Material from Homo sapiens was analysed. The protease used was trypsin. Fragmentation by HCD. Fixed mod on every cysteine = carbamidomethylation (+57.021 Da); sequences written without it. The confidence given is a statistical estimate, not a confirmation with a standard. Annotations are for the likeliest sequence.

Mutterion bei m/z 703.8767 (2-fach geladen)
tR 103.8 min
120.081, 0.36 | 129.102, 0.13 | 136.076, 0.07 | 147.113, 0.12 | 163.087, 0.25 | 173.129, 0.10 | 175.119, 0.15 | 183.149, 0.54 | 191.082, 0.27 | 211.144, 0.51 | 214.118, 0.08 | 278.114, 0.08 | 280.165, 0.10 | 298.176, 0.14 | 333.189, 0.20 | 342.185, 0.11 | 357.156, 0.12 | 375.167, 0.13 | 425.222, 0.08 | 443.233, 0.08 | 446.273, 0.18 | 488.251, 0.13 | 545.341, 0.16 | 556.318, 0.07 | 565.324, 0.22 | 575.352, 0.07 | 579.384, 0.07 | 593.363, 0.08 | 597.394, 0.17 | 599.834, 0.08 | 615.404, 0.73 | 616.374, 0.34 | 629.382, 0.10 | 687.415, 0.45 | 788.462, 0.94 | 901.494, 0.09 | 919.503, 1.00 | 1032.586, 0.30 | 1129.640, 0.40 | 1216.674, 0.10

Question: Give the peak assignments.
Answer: [(175.119, "y1+"), (333.189, "y3+"), (446.273, "y4+"), (545.341, "y5+"), (616.374, "y6+"), (687.415, "y7+"), (788.462, "y8+"), (919.503, "y9+"), (1032.586, "y10+"), (1129.640, "y11+"), (565.324, "y11++"), (1216.674, "y12+"), (191.082, "b1+"), (278.114, "b2+"), (375.167, "b3+"), (488.251, "b4+"), (901.494, "y9-H2O+"), (556.318, "y11-H2O++"), (599.834, "y12-H2O++"), (357.156, "b3-H2O+"), (163.087, "a1+"), (183.149, "int(PL-CO)"), (211.144, "int(PL)"), (280.165, "int(SPL-H2O)"), (298.176, "int(SPL)"), (342.185, "int(PLM)"), (443.233, "int(PLMT)"), (120.081, "imm. F")]

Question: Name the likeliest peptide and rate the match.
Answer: [+43.0058]-FSPLMTAAVLGTR
Reliability: 99%

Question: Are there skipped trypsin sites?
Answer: None were missed.

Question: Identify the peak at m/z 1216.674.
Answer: The peak at m/z 1216.674 is assigned to y12+, which represents the last 12 residues (SPLMTAAVLGTR), charge 1+.

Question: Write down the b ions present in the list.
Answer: b1, b2, b3 and b4.